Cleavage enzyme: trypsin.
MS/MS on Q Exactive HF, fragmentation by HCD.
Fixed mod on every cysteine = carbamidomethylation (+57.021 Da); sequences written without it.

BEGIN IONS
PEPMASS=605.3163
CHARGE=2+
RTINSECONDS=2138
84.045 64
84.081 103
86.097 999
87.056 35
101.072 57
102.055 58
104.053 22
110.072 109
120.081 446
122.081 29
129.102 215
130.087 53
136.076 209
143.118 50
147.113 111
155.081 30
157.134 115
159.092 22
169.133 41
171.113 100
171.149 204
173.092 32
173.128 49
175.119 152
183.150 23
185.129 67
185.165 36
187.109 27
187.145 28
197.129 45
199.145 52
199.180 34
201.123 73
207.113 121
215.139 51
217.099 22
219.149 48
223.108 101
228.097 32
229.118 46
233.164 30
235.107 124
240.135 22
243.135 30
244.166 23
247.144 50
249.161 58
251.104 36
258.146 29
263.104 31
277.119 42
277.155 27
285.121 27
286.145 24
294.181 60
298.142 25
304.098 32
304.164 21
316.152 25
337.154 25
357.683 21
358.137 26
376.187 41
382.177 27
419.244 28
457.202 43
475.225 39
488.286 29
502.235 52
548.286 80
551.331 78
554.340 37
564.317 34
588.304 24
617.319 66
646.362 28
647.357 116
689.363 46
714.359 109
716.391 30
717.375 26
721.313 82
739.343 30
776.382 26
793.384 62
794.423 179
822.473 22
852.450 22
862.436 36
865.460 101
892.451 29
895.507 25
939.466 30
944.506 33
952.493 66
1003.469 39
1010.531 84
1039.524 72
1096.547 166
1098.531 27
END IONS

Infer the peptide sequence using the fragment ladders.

At charge 2+, a precursor m/z of 605.3163 gives a neutral mass of 1208.618 Da.

y-ion series, C-terminus onward, starting at 19.018 (water plus a proton):
y1 175.119: +156.101 = R
y3 419.244: +244.125 = a gap (could be F + P, or L/I + M, in either order)
y4 548.286: +129.042 = E
y5 647.357: +99.071 = V
y6 794.423: +147.066 = F
y7 865.460: +71.037 = A
y8 952.493: +87.033 = S
y9 1039.524: +87.031 = S
y10 1096.547: +57.023 = G
From the last y ion to the whole peptide (MH+): 113.08 = L/I

b series (read from the N-terminus; start 1.007, a proton):
b2 171.113: +170.106 = a gap (could be A + V, or G + L/I, in either order)
b3 258.146: +87.033 = S

From these steps alone: LGSSAFVE<gap 244.125>R. Leu and Ile weigh the same, so both are written L.

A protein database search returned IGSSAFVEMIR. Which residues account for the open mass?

MI weighs 244.125, for the gap of 244.125.
Its calculated mass is 1208.622 Da, and the precursor gives 1208.618.

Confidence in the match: secure
Peak assignments:
175.119 y1
419.244 y3
548.286 y4
647.357 y5
794.423 y6
865.460 y7
952.493 y8
1039.524 y9
1096.547 y10
171.113 b2
258.146 b3
240.135 b3-18
143.118 a2
376.187 internal FVE
84.045 imm(E-18)
86.097 imm(L/I)
102.055 imm(E)
104.053 imm(M)
120.081 imm(F)